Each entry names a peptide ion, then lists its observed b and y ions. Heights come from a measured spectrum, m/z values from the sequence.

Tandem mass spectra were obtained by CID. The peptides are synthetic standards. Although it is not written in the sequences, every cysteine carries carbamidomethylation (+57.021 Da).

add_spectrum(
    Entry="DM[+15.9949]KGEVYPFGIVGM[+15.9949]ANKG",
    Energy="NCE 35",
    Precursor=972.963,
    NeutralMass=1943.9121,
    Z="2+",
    data=[
    (915.450,100,"y_17²⁺"),
    (1106.566,76,"y_11"),
    (1269.630,39,"y_12"),
    (839.360,34,"b_7"),
    (577.229,20,"b_5"),
    (676.297,17,"b_6"),
    (841.932,17,"y_16²⁺"),
    (935.447,17,"b_17²⁺"),
    (593.271,15,"y_6"),
    (692.340,15,"y_7"),
    (862.445,12,"y_9"),
    (1253.587,12,"b_11"),
    (1352.656,12,"b_12"),
    (1554.762,12,"y_15"),
    (1368.698,10,"y_13"),
    (676.831,5,"b_12²⁺"),
    (871.400,5,"b_16²⁺"),
    (936.413,5,"b_8"),
    (1083.482,5,"b_9"),
    (1556.712,5,"b_14"),
    (542.244,2,"b_9²⁺"),
    (777.885,2,"y_15²⁺"),
    (805.424,2,"y_8"),
    (1009.514,2,"y_10"),
    (1497.741,2,"y_14")
]
)

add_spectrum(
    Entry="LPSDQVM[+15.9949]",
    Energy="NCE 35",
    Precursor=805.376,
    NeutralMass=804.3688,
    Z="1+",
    data=[
    (640.330,100,"b_6"),
    (541.262,36,"b_5"),
    (692.292,24,"y_6"),
    (413.203,12,"b_4"),
    (595.239,11,"y_5"),
    (508.207,6,"y_4"),
    (393.180,5,"y_3"),
    (265.122,4,"y_2"),
    (298.176,2,"b_3")
]
)

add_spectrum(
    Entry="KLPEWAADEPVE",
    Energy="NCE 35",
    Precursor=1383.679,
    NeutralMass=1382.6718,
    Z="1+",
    data=[
    (1040.505,100,"b_9"),
    (911.462,54,"b_8"),
    (1236.626,43,"b_11"),
    (1142.500,29,"y_10"),
    (796.435,11,"b_7"),
    (725.398,7,"b_6"),
    (916.405,7,"y_8"),
    (1255.584,6,"y_11"),
    (654.361,3,"b_5"),
    (730.325,2,"y_7"),
    (1137.557,2,"b_10"),
    (468.282,1,"b_4")
]
)

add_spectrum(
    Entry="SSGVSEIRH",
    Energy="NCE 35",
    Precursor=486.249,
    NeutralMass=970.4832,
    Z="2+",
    data=[
    (641.337,100,"y_5"),
    (399.217,50,"y_7²⁺"),
    (816.421,35,"b_8"),
    (425.262,22,"y_3"),
    (554.305,20,"y_4"),
    (156.077,15,"y_1"),
    (312.178,15,"y_2"),
    (331.161,14,"b_4"),
    (442.733,14,"y_8²⁺"),
    (232.093,13,"b_3"),
    (797.426,11,"y_7"),
    (370.706,8,"y_6²⁺"),
    (321.172,5,"y_5²⁺"),
    (740.405,5,"y_6"),
    (175.071,4,"b_2"),
    (418.193,3,"b_5"),
    (547.236,3,"b_6"),
    (408.714,2,"b_8²⁺"),
    (660.320,2,"b_7")
]
)